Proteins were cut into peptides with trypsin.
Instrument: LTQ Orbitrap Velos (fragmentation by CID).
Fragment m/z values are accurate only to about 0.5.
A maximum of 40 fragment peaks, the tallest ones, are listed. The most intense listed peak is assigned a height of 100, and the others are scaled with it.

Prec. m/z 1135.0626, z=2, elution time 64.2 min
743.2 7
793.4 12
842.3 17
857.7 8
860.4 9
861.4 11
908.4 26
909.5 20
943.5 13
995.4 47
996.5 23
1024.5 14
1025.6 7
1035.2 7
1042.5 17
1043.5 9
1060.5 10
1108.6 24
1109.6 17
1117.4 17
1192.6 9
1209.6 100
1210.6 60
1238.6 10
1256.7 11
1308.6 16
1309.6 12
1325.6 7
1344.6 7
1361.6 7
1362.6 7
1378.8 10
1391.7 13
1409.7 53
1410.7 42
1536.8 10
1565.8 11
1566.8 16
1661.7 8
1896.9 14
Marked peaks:
793.4,y_7
908.4,y_8
995.4,y_9
1108.6,y_10
1209.6,y_11
1308.6,y_12
1409.7,y_13
1565.8,y_15
1035.2,y_20²⁺
860.4,b_9
1060.5,b_11
1361.6,b_14
1661.7,b_17
1192.6,y_11-NH3
1391.7,y_13-H2O
743.2,b_8-H2O
842.3,b_9-H2O
943.5,b_10-H2O
1042.5,b_11-H2O
1256.7,b_13-H2O
1344.6,b_14-NH3
996.5,y_9 13C
1043.5,b_11-H2O 13C
1109.6,y_10 13C
1210.6,y_11 13C
1309.6,y_12 13C
1362.6,b_14 13C
1410.7,y_13 13C
Ranking:
1) TVSEATDGVTVTLSN[Deamidated]GQSFNIK, probable
Mods: deamidation on N15
Molecular formula: C96H157N25O38
Intensity explained: 80%
Neutral mass: 2268.111 Da